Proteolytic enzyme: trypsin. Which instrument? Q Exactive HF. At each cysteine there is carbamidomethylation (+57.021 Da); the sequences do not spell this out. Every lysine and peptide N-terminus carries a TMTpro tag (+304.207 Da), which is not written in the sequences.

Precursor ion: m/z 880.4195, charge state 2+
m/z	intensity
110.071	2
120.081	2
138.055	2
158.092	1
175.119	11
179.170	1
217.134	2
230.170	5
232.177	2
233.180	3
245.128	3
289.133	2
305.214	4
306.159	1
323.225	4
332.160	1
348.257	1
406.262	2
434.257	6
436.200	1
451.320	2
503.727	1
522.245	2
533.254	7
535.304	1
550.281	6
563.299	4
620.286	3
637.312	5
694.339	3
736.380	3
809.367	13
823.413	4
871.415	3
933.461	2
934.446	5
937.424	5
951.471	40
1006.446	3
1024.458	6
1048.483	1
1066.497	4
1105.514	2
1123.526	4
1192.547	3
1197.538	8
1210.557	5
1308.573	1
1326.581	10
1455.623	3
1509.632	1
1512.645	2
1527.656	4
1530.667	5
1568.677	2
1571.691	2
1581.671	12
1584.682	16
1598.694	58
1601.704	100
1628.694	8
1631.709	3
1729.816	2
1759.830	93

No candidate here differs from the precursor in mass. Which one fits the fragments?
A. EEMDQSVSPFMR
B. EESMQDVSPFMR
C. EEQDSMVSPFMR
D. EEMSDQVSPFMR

Selected: A, EEMDQSVSPFMR. Per candidate, the matched b and y ions number 18 for A, 12 for B, 12 for C and 14 for D.

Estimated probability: 99%
Labelled peaks:
m/z 120.081: immonium F
m/z 158.092: y_1-NH3
m/z 175.119: y_1
m/z 289.133: y_2-NH3
m/z 305.214: whole tag
m/z 306.159: y_2
m/z 332.160: SPF internal
m/z 406.262: a_1
m/z 434.257: b_1
m/z 436.200: y_3-NH3
m/z 533.254: y_4-NH3
m/z 535.304: a_2
m/z 550.281: y_4
m/z 563.299: b_2
m/z 620.286: y_5-NH3
m/z 637.312: y_5
m/z 694.339: b_3
m/z 736.380: y_6
m/z 809.367: b_4
m/z 823.413: y_7
m/z 871.415: parent-H2O(2+)
m/z 933.461: y_8-H2O
m/z 934.446: y_8-NH3
m/z 937.424: b_5
m/z 951.471: y_8
m/z 1006.446: b_6-H2O
m/z 1024.458: b_6
m/z 1048.483: y_9-H2O
m/z 1066.497: y_9
m/z 1105.514: b_7-H2O
m/z 1123.526: b_7
m/z 1192.547: b_8-H2O
m/z 1197.538: y_10
m/z 1210.557: b_8
m/z 1308.573: y_11-H2O
m/z 1326.581: y_11
m/z 1759.830: parent